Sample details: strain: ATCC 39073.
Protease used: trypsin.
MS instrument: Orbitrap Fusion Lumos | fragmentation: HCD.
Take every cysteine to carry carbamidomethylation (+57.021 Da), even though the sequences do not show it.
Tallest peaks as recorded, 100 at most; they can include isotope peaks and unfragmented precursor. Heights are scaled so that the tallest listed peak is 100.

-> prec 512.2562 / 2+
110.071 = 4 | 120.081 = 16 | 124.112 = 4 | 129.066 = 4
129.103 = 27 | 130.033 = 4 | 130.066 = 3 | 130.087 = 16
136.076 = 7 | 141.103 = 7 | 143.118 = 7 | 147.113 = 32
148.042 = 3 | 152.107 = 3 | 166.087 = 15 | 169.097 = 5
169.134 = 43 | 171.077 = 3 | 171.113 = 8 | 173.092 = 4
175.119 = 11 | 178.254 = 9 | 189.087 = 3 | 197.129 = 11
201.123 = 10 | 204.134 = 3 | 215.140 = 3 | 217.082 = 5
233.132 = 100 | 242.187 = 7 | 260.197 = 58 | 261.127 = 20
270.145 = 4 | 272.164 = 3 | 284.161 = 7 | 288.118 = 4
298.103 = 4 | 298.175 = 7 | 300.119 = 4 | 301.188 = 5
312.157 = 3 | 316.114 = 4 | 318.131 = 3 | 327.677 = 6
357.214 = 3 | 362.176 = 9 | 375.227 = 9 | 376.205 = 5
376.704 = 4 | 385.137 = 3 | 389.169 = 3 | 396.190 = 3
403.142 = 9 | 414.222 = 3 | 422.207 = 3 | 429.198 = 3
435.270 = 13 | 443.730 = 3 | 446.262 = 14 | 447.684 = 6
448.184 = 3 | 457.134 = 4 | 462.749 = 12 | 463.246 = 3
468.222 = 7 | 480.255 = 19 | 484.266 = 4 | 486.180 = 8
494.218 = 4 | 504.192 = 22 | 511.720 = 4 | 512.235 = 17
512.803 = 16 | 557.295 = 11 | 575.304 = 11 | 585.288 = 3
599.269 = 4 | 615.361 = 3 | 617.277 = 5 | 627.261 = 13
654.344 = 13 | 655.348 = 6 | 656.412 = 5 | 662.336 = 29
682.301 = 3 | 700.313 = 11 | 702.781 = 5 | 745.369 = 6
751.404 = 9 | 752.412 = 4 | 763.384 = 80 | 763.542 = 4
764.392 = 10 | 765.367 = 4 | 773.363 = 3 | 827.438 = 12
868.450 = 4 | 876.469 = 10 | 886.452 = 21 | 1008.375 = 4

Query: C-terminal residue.
Lysine [K].

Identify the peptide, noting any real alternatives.
M(+15.99)ITSEADIK, very high

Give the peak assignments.
147.113 y1 +K, 260.197 y2 +I, 375.227 y3 +D, 446.262 y4 +A, 575.304 y5 +E, 662.336 y6 +S, 763.384 y7 +T, 876.469 y8 +I, 261.127 b2 +M(+15.99)I, 362.176 b3 +T, 129.103 y1-H2O, 130.087 y1-NH3, 242.187 y2-H2O, 357.214 y3-H2O, 557.295 y5-H2O, 745.369 y7-H2O, 197.129 b2-CH4SO, 298.175 b3-CH4SO, 585.288 b6-CH4SO, 700.313 b7-CH4SO, 233.132 a2, 480.255 prec-CH4SO++, 171.077 internal TS-H2O, 189.087 internal TS, 215.140 internal IT, 217.082 internal SE, 288.118 internal SEA, 298.103 internal EAD-H2O, 300.119 internal TSE-H2O, 316.114 internal EAD, 318.131 internal TSE, 389.169 internal TSEA, 429.198 internal EADI, 764.392 y7 iso1